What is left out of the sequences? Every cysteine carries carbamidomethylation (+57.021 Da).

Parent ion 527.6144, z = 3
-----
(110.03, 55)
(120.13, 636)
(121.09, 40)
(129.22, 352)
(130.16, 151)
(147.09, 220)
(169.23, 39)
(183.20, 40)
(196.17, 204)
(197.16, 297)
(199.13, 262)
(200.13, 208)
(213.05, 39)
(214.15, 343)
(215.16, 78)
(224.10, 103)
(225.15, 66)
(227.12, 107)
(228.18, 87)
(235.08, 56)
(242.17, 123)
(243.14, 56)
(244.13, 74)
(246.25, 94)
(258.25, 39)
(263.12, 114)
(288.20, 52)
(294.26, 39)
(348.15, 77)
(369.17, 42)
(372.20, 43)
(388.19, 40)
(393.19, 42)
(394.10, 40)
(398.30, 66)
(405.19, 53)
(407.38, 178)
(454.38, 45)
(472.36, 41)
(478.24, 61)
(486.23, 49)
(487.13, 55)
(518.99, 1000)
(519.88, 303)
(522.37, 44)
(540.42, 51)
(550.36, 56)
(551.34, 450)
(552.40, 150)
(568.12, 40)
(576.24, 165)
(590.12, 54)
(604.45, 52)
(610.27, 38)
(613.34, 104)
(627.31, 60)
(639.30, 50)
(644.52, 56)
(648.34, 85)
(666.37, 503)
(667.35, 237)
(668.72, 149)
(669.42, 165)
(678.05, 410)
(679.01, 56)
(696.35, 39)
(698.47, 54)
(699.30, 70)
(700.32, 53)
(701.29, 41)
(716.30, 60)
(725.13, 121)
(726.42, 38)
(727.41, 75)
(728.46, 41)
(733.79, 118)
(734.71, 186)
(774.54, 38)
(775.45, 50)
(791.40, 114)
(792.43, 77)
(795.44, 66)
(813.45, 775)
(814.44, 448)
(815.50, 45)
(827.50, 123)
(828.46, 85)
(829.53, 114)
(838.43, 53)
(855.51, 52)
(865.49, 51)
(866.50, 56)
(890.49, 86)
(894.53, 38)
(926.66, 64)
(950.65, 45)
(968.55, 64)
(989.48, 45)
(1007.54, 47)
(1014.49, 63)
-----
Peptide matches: {"GEGSVQPLPTAGGPSVK": "very likely, 90%"}
Monoisotopic mass: 1579.8206 Da
Precursor error: +0.5 ppm
Intensity explained: 30%
Cleavages seen: 7 of 16
Source protein: Rho GTPase-activating protein 33 (ARHGAP33, O14559)
Protein's organism: Homo sapiens
Peak annotations:
- 518.99: b11 2+
- 813.45: y9
- 814.44: y9 M+1
- 129.22: y1-H2O
- 147.09: y1
- 407.38: y9 2+
- 576.24: b13 2+ or y12 2+
- 669.42: y14 2+
- 668.72: b15 2+
- 246.25: y2
- 244.13: b3
- 926.66: y10
- 716.30: y8
- 865.49: b9

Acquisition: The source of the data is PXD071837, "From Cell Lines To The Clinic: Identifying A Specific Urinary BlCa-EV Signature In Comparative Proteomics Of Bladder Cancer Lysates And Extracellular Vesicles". The sample material stems from Homo sapiens. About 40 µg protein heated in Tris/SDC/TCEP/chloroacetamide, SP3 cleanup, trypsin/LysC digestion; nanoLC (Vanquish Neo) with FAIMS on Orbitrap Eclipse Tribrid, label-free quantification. The proteins underwent trypsin digestion. Instrument = Orbitrap Eclipse; fragmentation = HCD. Fragments were measured at unit resolution, so match them within 0.5 m/z.